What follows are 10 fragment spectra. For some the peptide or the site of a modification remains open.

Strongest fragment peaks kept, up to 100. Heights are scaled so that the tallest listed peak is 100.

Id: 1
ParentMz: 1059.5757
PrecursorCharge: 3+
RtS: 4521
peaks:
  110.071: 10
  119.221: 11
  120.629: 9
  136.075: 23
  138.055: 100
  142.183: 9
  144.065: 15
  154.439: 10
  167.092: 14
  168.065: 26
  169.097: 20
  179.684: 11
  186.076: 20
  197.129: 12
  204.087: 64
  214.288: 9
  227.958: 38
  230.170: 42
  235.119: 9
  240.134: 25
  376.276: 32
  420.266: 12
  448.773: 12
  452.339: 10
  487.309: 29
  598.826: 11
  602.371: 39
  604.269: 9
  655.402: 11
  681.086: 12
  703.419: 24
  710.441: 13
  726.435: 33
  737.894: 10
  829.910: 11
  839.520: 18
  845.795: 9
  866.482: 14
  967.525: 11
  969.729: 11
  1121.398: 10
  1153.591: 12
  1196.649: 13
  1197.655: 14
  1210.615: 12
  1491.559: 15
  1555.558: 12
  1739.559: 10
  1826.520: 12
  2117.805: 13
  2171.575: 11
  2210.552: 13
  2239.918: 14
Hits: {"[TMT6plex]-ASVPAAIGADTYAPVPAAIGADTYTPEK[TMT6plex] as its M+1 isotope": 0.90}
Elemental formula: C138[13C]8H229N31[15N]2O45
Calculated monoisotopic mass: 3174.6854 Da
Matched intensity: 33%
Bond coverage: 11 of 27
Neutral mass: 3175.705 Da (M+1 peak)
Peak identities:
| m/z | ion |
|---|---|
| 376.276 | y1 |
| 602.371 | y3 |
| 703.419 | y4 |
| 866.482 | y5 |
| 967.525 | y6 |
| 1153.591 | y8 |
| 1210.615 | y9 |
| 487.309 | b3 |
| 655.402 | b5 |
| 726.435 | b6 |
| 839.520 | b7 |
| 240.134 | int. PAA |
| 136.075 | Imm-Y |
| 230.170 | whole tag |

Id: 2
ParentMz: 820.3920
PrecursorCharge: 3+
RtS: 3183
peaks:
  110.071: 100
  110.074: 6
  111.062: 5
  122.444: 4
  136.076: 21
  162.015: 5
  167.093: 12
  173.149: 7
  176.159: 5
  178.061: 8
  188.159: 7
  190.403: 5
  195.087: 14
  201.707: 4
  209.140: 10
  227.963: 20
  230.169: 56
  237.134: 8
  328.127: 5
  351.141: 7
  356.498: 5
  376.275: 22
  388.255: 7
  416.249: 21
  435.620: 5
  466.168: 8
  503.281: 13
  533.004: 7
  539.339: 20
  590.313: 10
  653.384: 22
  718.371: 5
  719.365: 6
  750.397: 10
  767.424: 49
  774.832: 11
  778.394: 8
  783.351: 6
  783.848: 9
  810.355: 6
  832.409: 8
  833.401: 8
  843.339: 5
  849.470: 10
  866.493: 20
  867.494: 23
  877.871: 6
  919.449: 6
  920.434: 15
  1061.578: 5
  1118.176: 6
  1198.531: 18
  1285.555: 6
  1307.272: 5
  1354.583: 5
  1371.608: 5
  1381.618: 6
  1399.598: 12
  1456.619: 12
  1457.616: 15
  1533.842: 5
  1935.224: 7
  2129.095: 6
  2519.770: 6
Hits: {"[TMT6plex]-WSSQN[Deamidated]SYDSNGHVNNYK[TMT6plex]": 0.75, "[TMT6plex]-WSSQ[Deamidated]NSYDSNGHVNNYK[TMT6plex]": 0.15}
Neutral mass: 2458.154 Da
Peak identities for the first candidate:
| m/z | ion |
|---|---|
| 376.275 | y1 |
| 539.339 | y2 |
| 653.384 | y3 |
| 767.424 | y4 |
| 866.493 | y5 |
| 416.249 | b1 |
| 503.281 | b2 |
| 590.313 | b3 |
| 718.371 | b4 |
| 833.401 | b5 |
| 920.434 | b6 |
| 1198.531 | b8 |
| 1285.555 | b9 |
| 1399.598 | b10 |
| 1456.619 | b11 |
| 750.397 | y4-NH3 |
| 849.470 | y5-NH3 |
| 388.255 | a1 |
| 1371.608 | a10 |
| 167.093 | int. GH-CO |
| 195.087 | int. GH |
| 209.140 | int. HV-CO |
| 237.134 | int. HV |
| 110.071 | Imm-H |
| 136.076 | Imm-Y |
| 230.169 | whole tag |
| 1457.616 | b11 isotope |

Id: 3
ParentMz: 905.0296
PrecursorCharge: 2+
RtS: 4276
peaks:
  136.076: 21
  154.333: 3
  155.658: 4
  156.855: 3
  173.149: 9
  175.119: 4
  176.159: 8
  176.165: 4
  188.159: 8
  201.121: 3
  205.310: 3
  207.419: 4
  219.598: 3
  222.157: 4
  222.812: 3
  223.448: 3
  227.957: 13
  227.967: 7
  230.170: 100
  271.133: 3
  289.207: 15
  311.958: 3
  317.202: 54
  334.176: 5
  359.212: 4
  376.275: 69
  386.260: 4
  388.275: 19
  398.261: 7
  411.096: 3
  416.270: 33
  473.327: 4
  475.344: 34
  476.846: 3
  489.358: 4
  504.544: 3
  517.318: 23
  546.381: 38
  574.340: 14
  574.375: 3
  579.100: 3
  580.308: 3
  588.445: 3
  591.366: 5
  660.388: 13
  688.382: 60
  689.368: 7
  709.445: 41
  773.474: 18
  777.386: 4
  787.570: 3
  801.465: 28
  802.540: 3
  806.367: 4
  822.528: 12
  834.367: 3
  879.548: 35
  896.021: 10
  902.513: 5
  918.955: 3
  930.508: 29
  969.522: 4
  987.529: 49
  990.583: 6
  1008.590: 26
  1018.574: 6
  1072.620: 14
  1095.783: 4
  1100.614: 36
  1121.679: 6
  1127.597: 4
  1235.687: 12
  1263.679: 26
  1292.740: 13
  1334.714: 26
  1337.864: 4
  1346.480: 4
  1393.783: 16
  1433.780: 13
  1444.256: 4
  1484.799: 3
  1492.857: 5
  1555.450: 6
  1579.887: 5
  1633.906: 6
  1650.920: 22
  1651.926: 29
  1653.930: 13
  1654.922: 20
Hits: {"[TMT6plex]-SVTGNIEGLYAVK[TMT6plex]": 0.99}
Elemental formula: C76[13C]8H139N17[15N]2O24
Calculated monoisotopic mass: 1808.0449 Da
Mass error: -0.2 ppm
Matched intensity: 76%
Bond coverage: 12 of 12
Neutral mass: 1808.045 Da
Peak identities:
| m/z | ion |
|---|---|
| 376.275 | y1 |
| 475.344 | y2 |
| 546.381 | y3 |
| 709.445 | y4 |
| 822.528 | y5 |
| 879.548 | y6 |
| 1008.590 | y7 |
| 1121.679 | y8 |
| 1292.740 | y10 |
| 1393.783 | y11 |
| 1492.857 | y12 |
| 317.202 | b1 |
| 416.270 | b2 |
| 517.318 | b3 |
| 574.340 | b4 |
| 688.382 | b5 |
| 801.465 | b6 |
| 930.508 | b7 |
| 987.529 | b8 |
| 1100.614 | b9 |
| 1263.679 | b10 |
| 1334.714 | b11 |
| 1433.780 | b12 |
| 990.583 | y7-H2O |
| 398.261 | b2-H2O |
| 969.522 | b8-H2O |
| 289.207 | a1 |
| 388.275 | a2 |
| 660.388 | a5 |
| 773.474 | a6 |
| 902.513 | a7 |
| 1072.620 | a9 |
| 1235.687 | a10 |
| 896.021 | precursor-H2O++ |
| 201.121 | int. VT |
| 334.176 | int. GLY |
| 136.076 | Imm-Y |
| 230.170 | whole tag |

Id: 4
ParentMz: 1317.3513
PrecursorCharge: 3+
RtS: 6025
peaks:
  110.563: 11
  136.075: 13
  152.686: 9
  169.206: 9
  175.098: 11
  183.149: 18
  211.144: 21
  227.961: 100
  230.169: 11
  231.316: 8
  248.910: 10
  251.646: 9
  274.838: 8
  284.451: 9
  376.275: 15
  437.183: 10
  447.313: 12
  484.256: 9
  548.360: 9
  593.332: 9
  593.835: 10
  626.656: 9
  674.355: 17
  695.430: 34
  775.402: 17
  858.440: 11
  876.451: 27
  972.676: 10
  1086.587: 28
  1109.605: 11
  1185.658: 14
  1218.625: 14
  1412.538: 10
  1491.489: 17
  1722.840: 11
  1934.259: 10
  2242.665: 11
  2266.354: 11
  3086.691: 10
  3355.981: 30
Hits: {"[TMT6plex]-EISDTTPLVSEQLPLTC[Carbamidomethyl]LYAEYSGDEIFTAK[TMT6plex] as its M+1 isotope": 0.90}
Elemental formula: C171[13C]8H280N36[15N]2O59S
Calculated monoisotopic mass: 3948.0008 Da
Matched intensity: 39%
Bond coverage: 11 of 30
Neutral mass: 3949.032 Da (M+1 peak)
Peak identities:
| m/z | ion |
|---|---|
| 376.275 | y1 |
| 447.313 | y2 |
| 548.360 | y3 |
| 695.430 | y4 |
| 1109.605 | y8 |
| 1722.840 | y13 |
| 674.355 | b4 |
| 775.402 | b5 |
| 876.451 | b6 |
| 1086.587 | b8 |
| 1185.658 | b9 |
| 858.440 | b6-H2O |
| 437.183 | int. C[Carbamidomethyl]LY |
| 136.075 | Imm-Y |
| 230.169 | whole tag |

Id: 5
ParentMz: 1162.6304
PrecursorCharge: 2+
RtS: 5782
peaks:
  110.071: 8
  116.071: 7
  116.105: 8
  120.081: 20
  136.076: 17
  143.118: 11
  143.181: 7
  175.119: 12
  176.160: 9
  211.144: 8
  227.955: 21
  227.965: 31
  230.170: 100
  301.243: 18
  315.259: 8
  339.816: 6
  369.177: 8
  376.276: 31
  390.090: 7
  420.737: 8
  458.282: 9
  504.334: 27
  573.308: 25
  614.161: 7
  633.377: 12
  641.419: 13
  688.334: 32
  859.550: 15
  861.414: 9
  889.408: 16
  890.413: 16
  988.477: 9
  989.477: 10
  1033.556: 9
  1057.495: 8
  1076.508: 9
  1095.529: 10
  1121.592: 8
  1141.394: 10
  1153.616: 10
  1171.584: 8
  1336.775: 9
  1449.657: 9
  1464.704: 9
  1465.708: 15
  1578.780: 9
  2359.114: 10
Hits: {"[TMT6plex]-VEDDSNVSIFELLEQK[TMT6plex] as its M+1 isotope": 0.99}
Elemental formula: C97[13C]8H169N21[15N]2O35
Calculated monoisotopic mass: 2322.2361 Da
Matched intensity: 58%
Bond coverage: 9 of 15
Neutral mass: 2323.246 Da (M+1 peak)
Peak identities:
| m/z | ion |
|---|---|
| 376.276 | y1 |
| 504.334 | y2 |
| 633.377 | y3 |
| 859.550 | y5 |
| 458.282 | b2 |
| 573.308 | b3 |
| 688.334 | b4 |
| 889.408 | b6 |
| 988.477 | b7 |
| 1464.704 | b11 |
| 1057.495 | b8-H2O |
| 301.243 | a1 |
| 861.414 | a6 |
| 1153.616 | precursor-NH3++ |
| 120.081 | Imm-F |
| 230.170 | whole tag |
| 890.413 | b6 isotope |
| 989.477 | b7 isotope |
| 1465.708 | b11 isotope |

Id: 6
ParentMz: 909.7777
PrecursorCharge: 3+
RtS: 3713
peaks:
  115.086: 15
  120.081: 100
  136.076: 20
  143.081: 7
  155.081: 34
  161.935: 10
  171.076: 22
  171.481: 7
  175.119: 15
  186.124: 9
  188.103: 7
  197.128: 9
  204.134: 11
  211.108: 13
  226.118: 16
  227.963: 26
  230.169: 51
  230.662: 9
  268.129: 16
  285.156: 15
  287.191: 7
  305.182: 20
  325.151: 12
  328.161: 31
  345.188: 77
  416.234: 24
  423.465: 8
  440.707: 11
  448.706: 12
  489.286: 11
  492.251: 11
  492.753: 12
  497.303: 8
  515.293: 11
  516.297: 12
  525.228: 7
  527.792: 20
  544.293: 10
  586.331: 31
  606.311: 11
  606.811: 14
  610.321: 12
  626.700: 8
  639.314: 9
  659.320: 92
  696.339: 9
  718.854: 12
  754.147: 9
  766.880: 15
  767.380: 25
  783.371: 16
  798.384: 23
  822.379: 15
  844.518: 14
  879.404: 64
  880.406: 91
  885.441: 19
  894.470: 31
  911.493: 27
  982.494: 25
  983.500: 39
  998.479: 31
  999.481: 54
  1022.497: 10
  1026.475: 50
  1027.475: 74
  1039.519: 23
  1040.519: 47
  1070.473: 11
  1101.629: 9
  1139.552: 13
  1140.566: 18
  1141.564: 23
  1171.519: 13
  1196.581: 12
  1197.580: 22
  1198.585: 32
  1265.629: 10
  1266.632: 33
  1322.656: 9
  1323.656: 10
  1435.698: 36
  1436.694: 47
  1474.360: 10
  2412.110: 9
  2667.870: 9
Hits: {"[TMT6plex]-GEAGDYGFIGPP[Oxidation]GPQGPP[Oxidation]GEAGLP[Oxidation]GR": 0.65}
Neutral mass: 2726.311 Da
Peak identities:
| m/z | ion |
|---|---|
| 175.119 | y1 |
| 345.188 | y3 |
| 515.293 | y5 |
| 586.331 | y6 |
| 885.441 | y9 |
| 982.494 | y10 |
| 1039.519 | y11 |
| 287.191 | b1 |
| 416.234 | b2 |
| 544.293 | b4 |
| 659.320 | b5 |
| 822.379 | b6 |
| 879.404 | b7 |
| 1026.475 | b8 |
| 1139.552 | b9 |
| 1196.581 | b10 |
| 328.161 | y3-NH3 |
| 285.156 | y6-NH3++ |
| 1022.497 | y11-NH3 |
| 516.297 | a4 |
| 998.479 | a8 |
| 268.129 | int. GPP[Oxidation] |
| 325.151 | int. GPP[Oxidation]G |
| 525.228 | int. PP[Oxidation]GEAG |
| 120.081 | Imm-F |
| 136.076 | Imm-Y |
| 230.169 | whole tag |

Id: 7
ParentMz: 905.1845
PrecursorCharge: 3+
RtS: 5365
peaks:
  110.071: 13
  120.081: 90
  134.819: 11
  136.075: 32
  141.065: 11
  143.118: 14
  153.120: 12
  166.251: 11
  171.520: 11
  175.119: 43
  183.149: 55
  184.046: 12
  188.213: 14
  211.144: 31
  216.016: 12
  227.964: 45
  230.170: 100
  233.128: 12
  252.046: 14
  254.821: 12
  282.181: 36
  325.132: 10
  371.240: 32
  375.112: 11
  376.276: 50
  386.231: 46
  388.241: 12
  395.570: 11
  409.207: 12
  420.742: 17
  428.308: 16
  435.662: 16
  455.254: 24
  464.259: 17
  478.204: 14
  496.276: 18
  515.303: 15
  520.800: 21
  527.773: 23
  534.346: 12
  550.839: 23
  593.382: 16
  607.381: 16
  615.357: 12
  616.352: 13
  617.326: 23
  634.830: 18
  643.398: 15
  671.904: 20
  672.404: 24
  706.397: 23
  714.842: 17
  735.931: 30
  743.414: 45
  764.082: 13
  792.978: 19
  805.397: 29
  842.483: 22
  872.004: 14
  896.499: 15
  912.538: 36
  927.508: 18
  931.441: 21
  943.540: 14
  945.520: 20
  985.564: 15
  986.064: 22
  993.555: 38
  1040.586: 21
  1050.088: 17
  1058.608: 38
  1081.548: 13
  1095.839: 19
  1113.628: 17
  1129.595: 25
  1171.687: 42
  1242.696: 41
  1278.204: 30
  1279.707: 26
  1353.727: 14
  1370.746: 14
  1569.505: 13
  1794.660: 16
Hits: {"[TMT6plex]-GEVLDK[TMT6plex]LEQLSAENLQLQAR as its M+1 isotope": 0.99}
Elemental formula: C112[13C]8H204N30[15N]2O38
Calculated monoisotopic mass: 2711.5223 Da
Matched intensity: 26%
Bond coverage: 11 of 19
Neutral mass: 2712.532 Da (M+1 peak)
Peak identities:
| m/z | ion |
|---|---|
| 175.119 | y1 |
| 615.357 | y5 |
| 842.483 | y7 |
| 1129.595 | y10 |
| 1370.746 | y12 |
| 985.564 | y15++ |
| 515.303 | b3 |
| 743.414 | b5 |
| 550.839 | b6++ |
| 607.381 | b7++ |
| 671.904 | b8++ |
| 735.931 | b9++ |
| 1113.628 | b16++ |
| 927.508 | b13-NH3++ |
| 1040.586 | b15-H2O++ |
| 388.241 | a2 |
| 230.170 | whole tag |
| 672.404 | b8++ isotope |
| 986.064 | y15++ isotope |

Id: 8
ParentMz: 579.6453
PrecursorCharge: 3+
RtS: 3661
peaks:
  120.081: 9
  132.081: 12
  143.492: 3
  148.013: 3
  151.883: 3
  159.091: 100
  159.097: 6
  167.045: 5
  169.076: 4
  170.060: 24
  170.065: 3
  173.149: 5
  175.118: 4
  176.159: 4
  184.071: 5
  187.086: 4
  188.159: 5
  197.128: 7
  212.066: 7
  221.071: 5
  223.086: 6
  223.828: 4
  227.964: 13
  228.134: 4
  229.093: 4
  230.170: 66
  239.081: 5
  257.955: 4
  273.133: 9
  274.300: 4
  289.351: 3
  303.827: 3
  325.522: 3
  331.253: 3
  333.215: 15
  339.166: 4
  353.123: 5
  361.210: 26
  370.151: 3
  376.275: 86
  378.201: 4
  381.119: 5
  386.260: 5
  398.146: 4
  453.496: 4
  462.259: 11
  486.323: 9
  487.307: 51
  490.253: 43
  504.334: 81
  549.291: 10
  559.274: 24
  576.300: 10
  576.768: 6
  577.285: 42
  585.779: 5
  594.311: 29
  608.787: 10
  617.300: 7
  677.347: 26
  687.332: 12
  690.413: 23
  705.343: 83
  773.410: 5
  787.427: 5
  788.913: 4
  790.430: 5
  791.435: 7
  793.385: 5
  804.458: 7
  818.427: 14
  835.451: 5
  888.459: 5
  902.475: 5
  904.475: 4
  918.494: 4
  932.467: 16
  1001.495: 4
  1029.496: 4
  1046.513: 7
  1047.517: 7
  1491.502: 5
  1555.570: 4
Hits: {"[TMT6plex]-MESQLNNWQK[TMT6plex] as its M+1 isotope": 0.99}
Elemental formula: C70[13C]8H124N18[15N]2O22S
Calculated monoisotopic mass: 1734.9129 Da
Matched intensity: 71%
Bond coverage: 9 of 9
Neutral mass: 1735.914 Da (M+1 peak)
Peak identities:
| m/z | ion |
|---|---|
| 376.275 | y1 |
| 504.334 | y2 |
| 690.413 | y3 |
| 804.458 | y4 |
| 918.494 | y5 |
| 361.210 | b1 |
| 490.253 | b2 |
| 577.285 | b3 |
| 705.343 | b4 |
| 818.427 | b5 |
| 932.467 | b6 |
| 1046.513 | b7 |
| 486.323 | y2-H2O |
| 487.307 | y2-NH3 |
| 787.427 | y4-NH3 |
| 559.274 | b3-H2O |
| 687.332 | b4-H2O |
| 333.215 | a1 |
| 462.259 | a2 |
| 549.291 | a3 |
| 677.347 | a4 |
| 790.430 | a5 |
| 904.475 | a6 |
| 228.134 | int. LN |
| 229.093 | int. NN |
| 159.091 | Imm-W |
| 230.170 | whole tag |
| 791.435 | a5 isotope |
| 1047.517 | b7 isotope |

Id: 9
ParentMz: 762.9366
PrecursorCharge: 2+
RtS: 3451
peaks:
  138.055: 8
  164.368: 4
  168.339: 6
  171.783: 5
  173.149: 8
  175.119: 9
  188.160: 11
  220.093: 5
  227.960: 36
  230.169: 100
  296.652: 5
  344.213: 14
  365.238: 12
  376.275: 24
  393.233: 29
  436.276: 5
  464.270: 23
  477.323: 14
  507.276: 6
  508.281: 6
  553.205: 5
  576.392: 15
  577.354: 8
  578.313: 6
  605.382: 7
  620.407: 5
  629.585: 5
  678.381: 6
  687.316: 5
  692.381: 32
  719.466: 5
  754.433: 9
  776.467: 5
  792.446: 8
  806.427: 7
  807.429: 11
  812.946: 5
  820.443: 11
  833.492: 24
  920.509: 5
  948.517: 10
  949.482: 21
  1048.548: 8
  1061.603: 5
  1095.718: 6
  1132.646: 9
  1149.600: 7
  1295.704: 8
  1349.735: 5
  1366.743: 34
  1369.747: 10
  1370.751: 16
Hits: {"[TMT6plex]-YALN[Deamidated]GAEVTK[TMT6plex]": 0.99}
Elemental formula: C63[13C]8H115N13[15N]2O21
Calculated monoisotopic mass: 1523.8601 Da
Mass error: -1.0 ppm
Matched intensity: 57%
Bond coverage: 9 of 9
Neutral mass: 1523.859 Da
Peak identities:
| m/z | ion |
|---|---|
| 376.275 | y1 |
| 477.323 | y2 |
| 576.392 | y3 |
| 776.467 | y5 |
| 833.492 | y6 |
| 948.517 | y7 |
| 1061.603 | y8 |
| 1132.646 | y9 |
| 393.233 | b1 |
| 464.270 | b2 |
| 577.354 | b3 |
| 692.381 | b4 |
| 820.443 | b6 |
| 949.482 | b7 |
| 1048.548 | b8 |
| 1149.600 | b9 |
| 365.238 | a1 |
| 436.276 | a2 |
| 792.446 | a6 |
| 230.169 | whole tag |

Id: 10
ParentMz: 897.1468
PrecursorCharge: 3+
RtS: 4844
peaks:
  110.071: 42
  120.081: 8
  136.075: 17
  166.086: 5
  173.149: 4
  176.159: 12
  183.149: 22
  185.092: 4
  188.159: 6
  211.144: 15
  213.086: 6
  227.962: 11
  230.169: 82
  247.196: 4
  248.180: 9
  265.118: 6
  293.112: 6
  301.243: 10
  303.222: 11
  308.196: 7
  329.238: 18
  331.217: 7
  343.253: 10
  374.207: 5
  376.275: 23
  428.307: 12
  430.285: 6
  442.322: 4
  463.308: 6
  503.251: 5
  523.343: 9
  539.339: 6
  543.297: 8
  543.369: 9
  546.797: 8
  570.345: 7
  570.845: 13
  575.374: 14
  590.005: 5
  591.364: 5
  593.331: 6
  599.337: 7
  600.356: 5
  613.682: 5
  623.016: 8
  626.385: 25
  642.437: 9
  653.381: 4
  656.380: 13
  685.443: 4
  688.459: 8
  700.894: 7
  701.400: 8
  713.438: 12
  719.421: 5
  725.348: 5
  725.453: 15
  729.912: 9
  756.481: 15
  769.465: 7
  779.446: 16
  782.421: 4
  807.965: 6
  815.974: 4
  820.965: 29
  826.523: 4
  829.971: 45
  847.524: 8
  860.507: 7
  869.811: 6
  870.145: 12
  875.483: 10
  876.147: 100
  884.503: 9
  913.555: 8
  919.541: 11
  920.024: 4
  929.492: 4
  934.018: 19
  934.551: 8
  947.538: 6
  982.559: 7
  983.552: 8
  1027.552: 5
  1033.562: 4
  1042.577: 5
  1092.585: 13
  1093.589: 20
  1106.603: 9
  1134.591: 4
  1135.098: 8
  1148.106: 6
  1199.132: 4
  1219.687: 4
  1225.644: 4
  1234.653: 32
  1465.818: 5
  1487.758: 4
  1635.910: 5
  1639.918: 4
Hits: {"[TMT6plex]-TM[Oxidation]ELIEELTEDK[TMT6plex]ENYK[TMT6plex] as its M+1 isotope": 0.70}
Neutral mass: 2688.419 Da (M+1 peak)
Peak identities:
| m/z | ion |
|---|---|
| 376.275 | y1 |
| 539.339 | y2 |
| 653.381 | y3 |
| 782.421 | y4 |
| 570.345 | y5++ |
| 331.217 | b1 |
| 543.297 | b3-CH4SO |
| 656.380 | b4-CH4SO |
| 769.465 | b5-CH4SO |
| 1027.552 | b7-CH4SO |
| 303.222 | a1 |
| 875.483 | precursor-CH4SO+++ |
| 136.075 | Imm-Y |
| 230.169 | whole tag |
| 570.845 | y5++ isotope |

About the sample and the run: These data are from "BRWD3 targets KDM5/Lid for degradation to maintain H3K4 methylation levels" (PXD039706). The sample comes from Drosophila melanogaster. 18-24 h embryos lysed in NP40 buffer; anti-HA magnetic bead IP; methanol/chloroform precipitation, trypsin digestion, TMT10plex labelling, pooled; MudPIT (C18/SCX) nanoLC-MS/MS with data-dependent HCD on Orbitrap. The proteins were cleaved with trypsin. Recorded with HCD fragmentation (instrument: Orbitrap Fusion).